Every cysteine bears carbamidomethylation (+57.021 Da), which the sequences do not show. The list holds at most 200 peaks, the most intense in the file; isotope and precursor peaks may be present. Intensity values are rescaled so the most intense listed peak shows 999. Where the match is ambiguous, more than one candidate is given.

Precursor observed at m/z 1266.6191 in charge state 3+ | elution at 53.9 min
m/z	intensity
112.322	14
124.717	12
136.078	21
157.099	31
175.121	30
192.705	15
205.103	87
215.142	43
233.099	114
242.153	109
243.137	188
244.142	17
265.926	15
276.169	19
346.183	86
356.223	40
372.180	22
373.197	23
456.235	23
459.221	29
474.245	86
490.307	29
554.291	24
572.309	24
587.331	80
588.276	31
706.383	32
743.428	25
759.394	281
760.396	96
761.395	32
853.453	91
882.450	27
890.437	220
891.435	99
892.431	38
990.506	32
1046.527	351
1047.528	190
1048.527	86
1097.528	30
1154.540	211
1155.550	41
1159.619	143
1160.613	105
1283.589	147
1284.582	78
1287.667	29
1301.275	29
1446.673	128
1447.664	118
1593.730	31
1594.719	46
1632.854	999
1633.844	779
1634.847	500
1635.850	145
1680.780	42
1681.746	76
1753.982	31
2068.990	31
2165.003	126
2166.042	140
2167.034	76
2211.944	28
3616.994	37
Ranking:
- (ac)-EKAKRALSSQHQARIEIESFYEGEDFSETLTR | high
Theoretical neutral mass: 3796.8656 Da; Mass error: -7.9 ppm; Backbone bonds with an ion: 12 of 31; Residues whose order the peaks leave open: E1-R14, I15-E18, E24-D25, S27-E28, T29-L30
Ions assigned:
136.078: imm(Y)
175.121: y1
276.169: y2
490.307: y4
706.383: y6
853.453: y7
1097.528: y9
1154.540: y10
1155.550: y10 isotope
1283.589: y11
1284.582: y11 isotope
1446.673: y12
1447.664: y12 isotope
1593.730: y13
1680.780: y14
2165.003: y18

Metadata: The specimen is from Homo sapiens. Fragmentation | HCD.